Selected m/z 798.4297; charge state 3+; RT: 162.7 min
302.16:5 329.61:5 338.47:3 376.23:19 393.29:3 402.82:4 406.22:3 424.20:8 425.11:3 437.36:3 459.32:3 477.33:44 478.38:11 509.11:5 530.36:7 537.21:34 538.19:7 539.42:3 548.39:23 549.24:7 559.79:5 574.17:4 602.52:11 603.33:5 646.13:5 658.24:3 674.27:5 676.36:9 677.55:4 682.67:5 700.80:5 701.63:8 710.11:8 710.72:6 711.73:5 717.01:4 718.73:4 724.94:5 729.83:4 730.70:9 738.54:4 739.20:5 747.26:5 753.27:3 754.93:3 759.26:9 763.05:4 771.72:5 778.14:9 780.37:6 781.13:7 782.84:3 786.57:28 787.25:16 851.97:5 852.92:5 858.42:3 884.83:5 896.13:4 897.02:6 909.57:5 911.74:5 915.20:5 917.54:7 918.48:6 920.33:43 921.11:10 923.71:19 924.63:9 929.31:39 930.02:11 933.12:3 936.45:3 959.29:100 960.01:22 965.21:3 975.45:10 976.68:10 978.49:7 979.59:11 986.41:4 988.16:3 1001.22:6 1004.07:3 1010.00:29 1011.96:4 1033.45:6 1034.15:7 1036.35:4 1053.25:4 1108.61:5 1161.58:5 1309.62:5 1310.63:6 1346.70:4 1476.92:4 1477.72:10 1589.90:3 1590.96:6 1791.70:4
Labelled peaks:
m/z 376.23: y1
m/z 406.22: b3-18
m/z 424.20: b3
m/z 477.33: y2
m/z 478.38: y2 isotope
m/z 530.36: y3-18
m/z 537.21: b4
m/z 538.19: b4 isotope
m/z 548.39: y3
m/z 549.24: y3 isotope
m/z 676.36: y4
m/z 677.55: y4 isotope
m/z 729.83: b12-18^2
m/z 759.26: y11^2
m/z 786.57: b13-18^2 or y5-18
m/z 858.42: b7-18
m/z 917.54: y6
m/z 923.71: b15^2
m/z 929.31: y14^2
m/z 959.29: b16^2
m/z 975.45: b8
m/z 976.68: y15-18^2
m/z 1010.00: b17^2
m/z 1161.58: b9
m/z 1589.90: b13
Suggested sequence: YM(+15.99)LLPNQVWDSIIQQATK(+229.16)
ID confidence: very high, 99%
Calculated monoisotopic mass: 2392.2664 Da; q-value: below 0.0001; From protein: Exportin-1 (XPO1, O14980); Residues: 657-674; Species: Homo sapiens; Precursor neutral mass: 2392.267 Da

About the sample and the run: Sample from Homo sapiens. Sample conditions: strain: SH-SY5Y; material: cell lysate; extract: streptavidin enrichment of probe-labelled proteins. Proteolysis was carried out with trypsin. Data were collected with CID fragmentation on Orbitrap Fusion Lumos. Fragment m/z values are accurate only to about 0.5.